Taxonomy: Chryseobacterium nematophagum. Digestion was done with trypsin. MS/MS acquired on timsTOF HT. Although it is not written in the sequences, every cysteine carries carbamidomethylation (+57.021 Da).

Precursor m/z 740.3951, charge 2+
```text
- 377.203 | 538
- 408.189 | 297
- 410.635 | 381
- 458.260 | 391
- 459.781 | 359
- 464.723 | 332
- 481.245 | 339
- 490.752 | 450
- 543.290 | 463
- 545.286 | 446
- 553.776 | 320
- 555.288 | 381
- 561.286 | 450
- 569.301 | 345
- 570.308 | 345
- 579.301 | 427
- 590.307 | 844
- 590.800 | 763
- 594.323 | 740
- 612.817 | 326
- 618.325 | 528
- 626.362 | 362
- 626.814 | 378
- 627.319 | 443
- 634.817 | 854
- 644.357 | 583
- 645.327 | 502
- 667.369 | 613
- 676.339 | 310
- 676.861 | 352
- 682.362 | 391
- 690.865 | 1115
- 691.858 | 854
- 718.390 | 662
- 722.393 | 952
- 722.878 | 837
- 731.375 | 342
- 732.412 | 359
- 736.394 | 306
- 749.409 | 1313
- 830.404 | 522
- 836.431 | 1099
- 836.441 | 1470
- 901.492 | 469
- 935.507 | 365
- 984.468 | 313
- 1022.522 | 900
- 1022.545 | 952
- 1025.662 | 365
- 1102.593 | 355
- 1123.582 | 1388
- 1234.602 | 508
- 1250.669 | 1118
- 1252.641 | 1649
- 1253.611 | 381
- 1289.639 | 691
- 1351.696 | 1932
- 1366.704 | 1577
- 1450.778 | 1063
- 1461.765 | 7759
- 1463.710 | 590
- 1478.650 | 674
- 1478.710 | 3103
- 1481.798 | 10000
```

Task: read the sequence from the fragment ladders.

The neutral mass calculated from the precursor m/z 740.3951 and charge 2+ is 1478.776 Da.

Stepping through the y ions from the C-terminus, beginning from water plus a proton (19.018):
y ion 377.203: +358.185 = a gap, left open
y ion 579.301: +202.098 = perhaps T + T
y ion 749.409: +170.108 = a mass that would fit A + V, or G + L/I
y ion 836.441: +87.032 = S
y ion 935.507: +99.066 = V
y ion 1022.545: +87.038 = S
y ion 1123.582: +101.037 = T
y ion 1252.641: +129.059 = E
y ion 1351.696: +99.055 = V
Interval from the last y ion to the full peptide (MH+): 128.09 = K

b series, reading in from the N-terminus, initial value a proton (1.007):
b ion 458.260: +457.253 = a gap, left open
b ion 545.286: +87.026 = S
b ion 644.357: +99.071 = V
b ion 901.492: +257.135 = a mass that would fit A + W, or E + K, or R + T

From these steps alone: KVETSVS[170.108][202.098][358.185].

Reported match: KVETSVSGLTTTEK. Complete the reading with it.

Gap 170.108 -> GL (170.106)
Gap 202.098 -> TT (202.095)
Gap 358.185 -> TEK (358.185)
Whole peptide: calculated 1478.783 Da, measured 1478.776.

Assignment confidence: 0.99
Ion assignments: y3 = 377.203, b4 = 458.260, b11-H2O++ = 543.290, b5 = 545.286, y11-NH3++ = 553.776, y5-H2O = 561.286, y5 = 579.301, b12-NH3++ = 594.323, b6-H2O = 626.362, y12++ = 626.814, y12++ isotope = 627.319, b6 = 644.357, y13++ = 676.339, y7 = 749.409, y8 = 836.441, b9 = 901.492, y9 = 935.507, y10 = 1022.545, y11 = 1123.582, y12-H2O = 1234.602, y12 = 1252.641, y13 = 1351.696